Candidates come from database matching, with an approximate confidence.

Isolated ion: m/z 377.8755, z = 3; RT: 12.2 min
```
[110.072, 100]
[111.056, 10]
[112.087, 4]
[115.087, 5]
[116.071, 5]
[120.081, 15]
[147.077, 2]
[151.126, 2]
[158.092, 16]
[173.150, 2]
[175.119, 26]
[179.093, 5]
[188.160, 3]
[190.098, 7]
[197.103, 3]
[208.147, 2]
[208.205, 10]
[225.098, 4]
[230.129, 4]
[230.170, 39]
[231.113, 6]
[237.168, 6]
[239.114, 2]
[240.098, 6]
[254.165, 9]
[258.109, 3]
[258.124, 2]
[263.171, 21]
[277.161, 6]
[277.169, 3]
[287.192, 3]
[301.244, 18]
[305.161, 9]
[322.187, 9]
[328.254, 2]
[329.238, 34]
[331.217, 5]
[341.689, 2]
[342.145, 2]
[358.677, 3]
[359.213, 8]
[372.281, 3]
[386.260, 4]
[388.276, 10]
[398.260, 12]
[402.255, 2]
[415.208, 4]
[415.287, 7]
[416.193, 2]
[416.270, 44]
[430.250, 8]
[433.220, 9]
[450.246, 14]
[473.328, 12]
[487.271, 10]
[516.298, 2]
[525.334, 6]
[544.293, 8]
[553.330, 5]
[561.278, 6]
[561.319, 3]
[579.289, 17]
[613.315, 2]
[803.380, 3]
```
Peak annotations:
| m/z | ion |
|---|---|
| 175.12 | y1 |
| 322.19 | y2 |
| 450.25 | y3 |
| 579.29 | y4 |
| 358.68 | y5 2+ |
| 803.38 | y6 |
| 329.24 | b1 |
| 416.27 | b2 |
| 553.33 | b3 |
| 277.17 | b3 2+ |
| 341.69 | b4 2+ |
| 158.09 | y1-NH3 |
| 305.16 | y2-NH3 |
| 433.22 | y3-NH3 |
| 561.28 | y4-H2O |
| 398.26 | b2-H2O |
| 301.24 | a1 |
| 388.28 | a2 |
| 525.33 | a3 |
| 197.10 | int. SH-CO |
| 225.10 | int. SH |
| 240.10 | int. EQ-H2O |
| 258.11 | int. EQ |
| 110.07 | imm H |
| 112.09 | imm R-NH3 |
| 120.08 | imm F |
| 230.17 | cleaved tag |
Proposed peptides: {"[TMT6plex]-VSHEQFR": "99%"}
Modified residues: a TMT 6/10/11-plex tag on the N-terminus; Monoisotopic mass: 1130.6035 Da; Error: +1.0 ppm; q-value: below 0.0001

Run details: The biological material was derived from Homo sapiens. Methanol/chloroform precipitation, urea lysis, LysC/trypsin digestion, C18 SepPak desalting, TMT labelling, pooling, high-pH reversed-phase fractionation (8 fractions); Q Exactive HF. The sample: run type: fraction series; material: cells; fraction: 3. The proteins were cleaved with trypsin. Spectra were recorded on Q Exactive HF using HCD fragmentation.